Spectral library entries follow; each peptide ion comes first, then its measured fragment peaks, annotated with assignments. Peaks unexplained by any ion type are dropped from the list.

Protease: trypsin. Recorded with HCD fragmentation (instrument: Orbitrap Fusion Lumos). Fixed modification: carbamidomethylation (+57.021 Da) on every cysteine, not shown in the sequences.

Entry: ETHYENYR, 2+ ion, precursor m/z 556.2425
110.07,0.306 imm. H
136.08,0.080 imm. Y
175.12,0.210 y1
350.14,0.305 b3-18
368.15,0.118 b3
441.20,0.741 y6(2+)
452.22,0.235 y3
491.72,0.100 y7(2+)
547.24,0.943 precursor-18(2+)
581.27,0.482 y4
744.33,1.000 y5
881.39,0.209 y6
Confidence in the match: near certain

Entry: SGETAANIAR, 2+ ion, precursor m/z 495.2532
102.05,0.730 imm. E
145.06,0.284 b2
175.12,0.640 y1
473.28,0.289 y4
544.32,0.771 y5
615.36,1.000 y6
716.41,0.863 y7
Confidence in the match: near certain